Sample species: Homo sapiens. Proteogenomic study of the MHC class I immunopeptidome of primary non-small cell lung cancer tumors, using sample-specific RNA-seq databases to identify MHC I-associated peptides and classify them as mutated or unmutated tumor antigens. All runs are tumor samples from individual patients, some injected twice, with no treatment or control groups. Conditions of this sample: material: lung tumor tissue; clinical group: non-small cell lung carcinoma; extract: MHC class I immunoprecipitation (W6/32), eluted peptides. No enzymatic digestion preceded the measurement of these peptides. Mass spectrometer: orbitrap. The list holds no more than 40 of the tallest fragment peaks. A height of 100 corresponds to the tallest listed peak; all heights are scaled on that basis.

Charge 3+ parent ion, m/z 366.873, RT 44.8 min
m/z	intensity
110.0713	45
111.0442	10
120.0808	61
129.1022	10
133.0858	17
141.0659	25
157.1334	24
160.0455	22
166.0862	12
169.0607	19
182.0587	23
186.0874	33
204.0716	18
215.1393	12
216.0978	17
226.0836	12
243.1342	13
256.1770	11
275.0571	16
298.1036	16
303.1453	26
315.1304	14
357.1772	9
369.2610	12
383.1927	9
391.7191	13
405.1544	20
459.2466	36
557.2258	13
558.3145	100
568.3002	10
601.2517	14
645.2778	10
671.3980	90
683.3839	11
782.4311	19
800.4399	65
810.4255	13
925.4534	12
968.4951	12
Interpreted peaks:
166.0862: y1 +F
303.1453: y2 +H
459.2466: y3 +R
558.3145: y4 +V
671.3980: y5 +L
800.4399: y6 +E
782.4311: y6-18
391.7191: y6-18^2
968.4951: y8-17
157.1334: a2
186.0874: AN internal
215.1393: EL-28 internal
243.1342: EL internal
256.1770: VR internal
315.1304: ANE internal
357.1772: NEL internal
369.2610: LVR internal
110.0713: immonium H
120.0808: immonium F
Peptide: LANELVRHF
Confidence: 0.99
Runners-up: n/a
Backbone bonds with an ion: 6 of 8
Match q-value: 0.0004
Organism: Homo sapiens
Observed mass: 1097.597 Da